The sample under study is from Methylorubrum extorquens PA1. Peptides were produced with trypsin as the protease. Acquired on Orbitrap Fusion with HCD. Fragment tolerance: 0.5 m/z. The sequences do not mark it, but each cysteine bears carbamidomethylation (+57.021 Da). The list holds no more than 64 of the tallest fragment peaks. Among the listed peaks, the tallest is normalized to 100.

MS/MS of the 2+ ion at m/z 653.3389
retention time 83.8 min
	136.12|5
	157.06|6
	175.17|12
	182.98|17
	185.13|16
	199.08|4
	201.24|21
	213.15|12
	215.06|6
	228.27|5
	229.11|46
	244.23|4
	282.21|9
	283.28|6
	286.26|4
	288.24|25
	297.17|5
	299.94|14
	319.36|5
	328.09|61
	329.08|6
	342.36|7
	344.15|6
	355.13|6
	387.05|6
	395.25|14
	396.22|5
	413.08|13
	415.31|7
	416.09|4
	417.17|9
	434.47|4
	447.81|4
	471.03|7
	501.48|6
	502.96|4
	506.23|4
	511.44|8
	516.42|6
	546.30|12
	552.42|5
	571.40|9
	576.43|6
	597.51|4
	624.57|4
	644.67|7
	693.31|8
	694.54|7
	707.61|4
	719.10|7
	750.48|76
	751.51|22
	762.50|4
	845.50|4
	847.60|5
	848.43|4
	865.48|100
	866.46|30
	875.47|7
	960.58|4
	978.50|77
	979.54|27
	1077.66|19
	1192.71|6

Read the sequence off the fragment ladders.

The precursor ion (m/z 653.3389, charge 2+) has a neutral mass of 1304.663 Da.

The y ladder begins at 19.018 (water plus a proton) and is read from the C-terminus:
y1 175.17: +156.15 = R
y2 288.24: +113.07 = L/I
y3 417.17: +128.93 = E
y4 546.30: +129.13 = E
y5 693.31: +147.01 = F
y6 750.48: +57.17 = G
y7 865.48: +115.00 = D
y8 978.50: +113.02 = L/I
y9 1077.66: +99.16 = V
y10 1192.71: +115.05 = D
Delta (MH+ - last y): 112.96 = L/I

Reading the b ions from the N-terminus, with a proton (1.007) as the start:
b2 229.11: +228.10 = tentatively D + L/I, or E + V, or M + P, or N + N, order unknown
b3 328.09: +98.98 = V

The assignment is LDVLDGFEEIR, and calculation gives its mass as 1304.661 Da. The steps do not tell L from I, so the letters chosen there are not shown by the ladders.

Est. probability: 0.99
Labelled peaks:
- y1, 175.17
- y2, 288.24
- y3, 417.17
- y4, 546.30
- y5, 693.31
- y6, 750.48
- y7, 865.48
- y8, 978.50
- y9, 1077.66
- y10, 1192.71
- b2, 229.11
- b3, 328.09
- y1-H2O, 157.06
- y8-H2O, 960.58
- a2, 201.24
- y6 iso1, 751.51
- y7 iso1, 866.46
- y8 iso1, 979.54